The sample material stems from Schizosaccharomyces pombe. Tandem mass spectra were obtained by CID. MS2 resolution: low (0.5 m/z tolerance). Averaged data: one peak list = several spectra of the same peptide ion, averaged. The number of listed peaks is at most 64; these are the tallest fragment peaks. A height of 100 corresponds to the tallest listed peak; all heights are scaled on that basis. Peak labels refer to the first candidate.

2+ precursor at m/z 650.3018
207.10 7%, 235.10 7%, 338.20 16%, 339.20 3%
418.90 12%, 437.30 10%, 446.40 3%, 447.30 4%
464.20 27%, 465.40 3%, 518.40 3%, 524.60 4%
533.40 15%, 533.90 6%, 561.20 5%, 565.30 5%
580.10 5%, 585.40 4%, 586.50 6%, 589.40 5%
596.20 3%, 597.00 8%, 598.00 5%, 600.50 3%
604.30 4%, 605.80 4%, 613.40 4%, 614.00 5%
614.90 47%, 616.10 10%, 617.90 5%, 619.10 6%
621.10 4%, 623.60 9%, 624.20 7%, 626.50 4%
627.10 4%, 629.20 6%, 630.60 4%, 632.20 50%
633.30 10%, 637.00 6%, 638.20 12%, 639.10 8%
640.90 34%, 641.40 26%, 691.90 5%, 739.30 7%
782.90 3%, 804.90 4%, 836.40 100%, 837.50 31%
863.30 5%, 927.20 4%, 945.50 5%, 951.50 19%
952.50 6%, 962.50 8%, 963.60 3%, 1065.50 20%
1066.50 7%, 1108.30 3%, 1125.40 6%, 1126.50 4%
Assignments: [(338.20, "y2+"), (437.30, "y3+"), (565.30, "y4+"), (739.30, "y6+"), (836.40, "y7+"), (418.90, "y7++"), (951.50, "y8+"), (1065.50, "y9+"), (533.40, "y9++"), (235.10, "b2+"), (464.20, "b4+"), (561.20, "b5+"), (863.30, "b8+"), (962.50, "b9+"), (447.30, "b4-NH3+"), (945.50, "b9-NH3+"), (207.10, "a2+"), (640.90, "parent-H2O++"), (465.40, "b4+ isotope"), (837.50, "y7+ isotope"), (952.50, "y8+ isotope"), (963.60, "b9+ isotope"), (1066.50, "y9+ isotope")]
Match: SFNDPSSQVYR (0.99)
Intensity explained: 52%
Protein match: Chromatin structure-remodeling complex subunit rsc1 (rsc1, O74964)
Organism: Schizosaccharomyces pombe